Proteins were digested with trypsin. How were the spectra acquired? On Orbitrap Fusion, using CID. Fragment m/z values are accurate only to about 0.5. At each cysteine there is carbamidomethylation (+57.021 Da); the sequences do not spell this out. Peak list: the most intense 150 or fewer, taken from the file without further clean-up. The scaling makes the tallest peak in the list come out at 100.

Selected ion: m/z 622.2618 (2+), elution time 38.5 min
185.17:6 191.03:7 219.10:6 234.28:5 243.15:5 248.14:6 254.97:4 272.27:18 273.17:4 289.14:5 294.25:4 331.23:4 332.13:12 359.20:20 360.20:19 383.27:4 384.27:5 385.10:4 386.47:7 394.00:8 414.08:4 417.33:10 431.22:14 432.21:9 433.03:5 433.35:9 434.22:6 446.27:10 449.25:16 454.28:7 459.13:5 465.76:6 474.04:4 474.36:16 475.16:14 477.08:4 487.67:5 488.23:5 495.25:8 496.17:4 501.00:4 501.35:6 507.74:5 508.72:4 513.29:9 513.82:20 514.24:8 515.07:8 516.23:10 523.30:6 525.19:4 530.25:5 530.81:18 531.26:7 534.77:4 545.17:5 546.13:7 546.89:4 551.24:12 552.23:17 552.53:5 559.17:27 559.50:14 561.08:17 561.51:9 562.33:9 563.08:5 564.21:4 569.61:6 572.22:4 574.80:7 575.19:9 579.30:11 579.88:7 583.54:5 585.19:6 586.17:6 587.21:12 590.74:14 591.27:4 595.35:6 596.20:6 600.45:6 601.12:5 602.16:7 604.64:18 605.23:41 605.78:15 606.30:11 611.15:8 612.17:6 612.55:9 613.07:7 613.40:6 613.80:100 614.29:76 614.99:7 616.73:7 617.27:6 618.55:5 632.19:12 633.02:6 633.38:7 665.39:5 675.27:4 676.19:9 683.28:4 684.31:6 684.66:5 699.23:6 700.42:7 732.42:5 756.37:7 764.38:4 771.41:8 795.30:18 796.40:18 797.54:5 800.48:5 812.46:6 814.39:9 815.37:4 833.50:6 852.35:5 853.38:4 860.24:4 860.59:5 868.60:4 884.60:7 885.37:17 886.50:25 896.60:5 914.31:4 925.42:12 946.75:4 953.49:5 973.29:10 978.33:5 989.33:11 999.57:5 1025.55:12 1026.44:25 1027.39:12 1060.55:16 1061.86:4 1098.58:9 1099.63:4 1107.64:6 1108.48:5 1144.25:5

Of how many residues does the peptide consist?
The peptide is 11 residues long.

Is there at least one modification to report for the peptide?
The answer is no.

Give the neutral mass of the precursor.
Take the m/z, subtract 1.00728, multiply what remains by 2, and you get 1242.509 Da.

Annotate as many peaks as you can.
191.03 a(2), 219.10 b(2), 272.27 y(2), 359.20 y(3), 431.22 b(4)-H2O, 446.27 y(4), 449.25 b(4), 513.29 y(9)^2+, 561.08 y(5), 632.19 y(6), 633.02 y(6) 13C, 683.28 b(6), 795.30 y(7), 885.37 b(8), 1025.55 y(9)

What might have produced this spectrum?
SMTEYADSSPR
Reliability: 0.99

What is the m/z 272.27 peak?
Peak m/z 272.27 -> y(2): the last 2 residues (PR), charge 1+.

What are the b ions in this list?
b2, b4, b6 and b8.